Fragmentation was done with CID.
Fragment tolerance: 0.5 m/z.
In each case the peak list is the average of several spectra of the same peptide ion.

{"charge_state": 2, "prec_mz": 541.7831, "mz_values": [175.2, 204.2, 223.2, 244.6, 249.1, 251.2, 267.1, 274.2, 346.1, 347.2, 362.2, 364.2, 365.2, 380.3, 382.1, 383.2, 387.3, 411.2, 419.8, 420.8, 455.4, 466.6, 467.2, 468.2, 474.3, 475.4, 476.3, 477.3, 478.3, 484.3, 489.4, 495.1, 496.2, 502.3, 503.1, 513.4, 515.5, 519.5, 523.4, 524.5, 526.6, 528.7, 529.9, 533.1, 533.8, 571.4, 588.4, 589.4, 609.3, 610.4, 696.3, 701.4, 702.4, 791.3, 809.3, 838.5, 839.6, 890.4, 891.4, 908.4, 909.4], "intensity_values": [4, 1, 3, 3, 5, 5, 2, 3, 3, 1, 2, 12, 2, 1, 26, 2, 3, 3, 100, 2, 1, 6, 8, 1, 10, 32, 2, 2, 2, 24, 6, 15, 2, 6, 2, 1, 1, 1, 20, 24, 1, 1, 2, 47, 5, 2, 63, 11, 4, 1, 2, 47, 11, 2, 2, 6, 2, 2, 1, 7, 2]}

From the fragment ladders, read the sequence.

The neutral mass of the precursor (m/z 541.7831, 2+) is 1081.552 Da.

With water plus a proton (19.018) as the starting point, the y ladder from the C-terminus reads:
y1 175.2: +156.2 = R
y2 274.2: +99.0 = V
y3 387.3: +113.1 = L/I
y4 474.3: +87.0 = S
y5 588.4: +114.1 = N
y6 701.4: +113.0 = L/I
y7 838.5: +137.1 = H
Going from the last y ion to the whole peptide (MH+): 244.1 = maybe D + E, or F + P, or L/I + M, or M(+15.99) + P; order not shown

From a start of one proton (1.007), the b ions read from the N-terminal end:
b? 382.1: +381.1 = an open gap
b? 495.1: +113.0 = L/I
b? 609.3: +114.2 = N
b? 696.3: +87.0 = S
b? 908.4: +212.1 = maybe D + P, or L/I + V; order not shown
Mass difference, last b ion to MH+ minus H2O: 156.1 = R

Result: (244.1 Da)HLNSLVR, incomplete where a mass is shown. L stands for leucine or isoleucine, which have the same mass.

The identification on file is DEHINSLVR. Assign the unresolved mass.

DE accounts for the 244.1 gap (calc. 244.070).
The peptide's calculated mass is 1081.552 Da.

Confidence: secure
Peak identities:
y7^2: 419.8
y5: 588.4
y6: 701.4
precursor-18^2: 533.1
y8-18^2: 475.4
b3: 382.1
y8^2: 484.3
b4: 495.1
b3-18: 364.2
y6+i: 702.4
y5+i: 589.4
y4: 474.3
a4: 467.2
b8: 908.4
y7: 838.5
b5: 609.3
y1: 175.2
y2: 274.2
y3: 387.3
b3-18+i: 365.2
b7-18: 791.3
y5-17: 571.4
b3+i: 383.2
b8+i: 909.4
b4+i: 496.2
y7+i: 839.6
b6: 696.3
b5+i: 610.4